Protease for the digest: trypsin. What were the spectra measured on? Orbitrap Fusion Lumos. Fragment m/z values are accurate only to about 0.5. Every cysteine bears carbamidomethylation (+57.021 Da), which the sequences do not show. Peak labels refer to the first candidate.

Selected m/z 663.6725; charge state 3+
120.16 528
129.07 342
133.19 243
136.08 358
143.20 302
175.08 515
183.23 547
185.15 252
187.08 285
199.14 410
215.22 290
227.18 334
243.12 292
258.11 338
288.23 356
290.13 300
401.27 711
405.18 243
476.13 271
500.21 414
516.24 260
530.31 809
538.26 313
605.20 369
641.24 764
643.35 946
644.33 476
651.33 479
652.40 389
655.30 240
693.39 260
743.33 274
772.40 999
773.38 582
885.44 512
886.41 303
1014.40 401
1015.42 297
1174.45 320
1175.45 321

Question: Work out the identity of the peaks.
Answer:
175.08  y1
288.23  y2
401.27  y3
530.31  y4
643.35  y5
772.40  y6
885.44  y7
1014.40  y8
1174.45  y9
129.07  b2
258.11  b3
405.18  b4
476.13  b5
605.20  b6
120.16  imm(F)
773.38  y6 iso1
886.41  y7 iso1
1015.42  y8 iso1

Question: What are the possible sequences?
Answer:
1. AGEFAEPICELELELLR - 99%

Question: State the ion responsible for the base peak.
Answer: m/z: 772.40 | Ion: y6 | Description: the last 6 residues (ELELLR), charge 1+

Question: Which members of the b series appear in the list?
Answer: b2, b3, b4, b5 and b6.

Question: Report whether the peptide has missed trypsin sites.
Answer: Count: 0.

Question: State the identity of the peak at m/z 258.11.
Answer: m/z 258.11 is b3: the first 3 residues (AGE), charge 1+.